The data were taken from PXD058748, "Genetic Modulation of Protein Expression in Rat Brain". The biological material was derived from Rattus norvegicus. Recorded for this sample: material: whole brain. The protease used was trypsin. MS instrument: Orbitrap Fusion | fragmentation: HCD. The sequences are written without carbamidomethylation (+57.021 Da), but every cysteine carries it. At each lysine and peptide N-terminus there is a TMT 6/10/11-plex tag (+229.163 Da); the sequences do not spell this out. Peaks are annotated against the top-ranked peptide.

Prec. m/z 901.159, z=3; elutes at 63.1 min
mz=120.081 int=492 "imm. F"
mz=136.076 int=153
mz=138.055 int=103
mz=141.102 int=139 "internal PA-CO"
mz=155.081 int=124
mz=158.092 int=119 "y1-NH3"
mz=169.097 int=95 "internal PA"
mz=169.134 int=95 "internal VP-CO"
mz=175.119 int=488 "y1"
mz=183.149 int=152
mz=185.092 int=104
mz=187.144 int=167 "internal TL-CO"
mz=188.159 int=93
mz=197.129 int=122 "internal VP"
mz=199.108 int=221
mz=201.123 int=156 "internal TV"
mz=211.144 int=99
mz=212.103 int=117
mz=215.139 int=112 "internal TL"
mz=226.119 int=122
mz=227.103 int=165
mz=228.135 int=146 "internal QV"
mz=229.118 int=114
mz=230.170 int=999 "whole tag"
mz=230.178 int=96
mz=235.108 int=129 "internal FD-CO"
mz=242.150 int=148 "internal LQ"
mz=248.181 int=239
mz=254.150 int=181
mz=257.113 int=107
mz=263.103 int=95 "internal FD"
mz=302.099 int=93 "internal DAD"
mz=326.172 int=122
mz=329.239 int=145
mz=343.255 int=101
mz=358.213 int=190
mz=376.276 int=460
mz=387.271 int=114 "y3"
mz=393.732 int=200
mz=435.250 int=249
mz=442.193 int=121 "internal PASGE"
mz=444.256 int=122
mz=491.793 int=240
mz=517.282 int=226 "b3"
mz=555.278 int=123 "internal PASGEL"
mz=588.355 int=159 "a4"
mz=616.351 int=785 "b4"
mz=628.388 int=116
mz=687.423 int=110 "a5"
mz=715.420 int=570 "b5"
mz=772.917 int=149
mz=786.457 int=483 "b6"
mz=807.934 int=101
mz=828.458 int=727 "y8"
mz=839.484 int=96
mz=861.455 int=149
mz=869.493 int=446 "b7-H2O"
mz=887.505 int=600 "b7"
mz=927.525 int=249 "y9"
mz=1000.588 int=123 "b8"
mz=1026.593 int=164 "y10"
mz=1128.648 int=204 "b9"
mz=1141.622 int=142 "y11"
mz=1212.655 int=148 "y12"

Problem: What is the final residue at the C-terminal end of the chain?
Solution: That is arginine (R).

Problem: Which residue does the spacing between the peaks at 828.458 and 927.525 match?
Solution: The match is valine (V): gap 99.067, residue mass 99.068.

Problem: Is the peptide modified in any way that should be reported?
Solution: No, none to report.

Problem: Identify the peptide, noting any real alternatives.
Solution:
1. EGTVVATLQVFDADVVPASGELVR (near certain, 99%)

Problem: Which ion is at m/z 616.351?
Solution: m/z 616.351 is labelled b4, which refers to the first 4 residues (EGTV), charge 1+.

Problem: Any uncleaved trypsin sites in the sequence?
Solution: None present.

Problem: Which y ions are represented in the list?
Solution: y1, y3, y8, y9, y10, y11 and y12.

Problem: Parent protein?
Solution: Proto-oncogene tyrosine-protein kinase receptor Ret (Ret, G3V9H8), residues 290 to 313.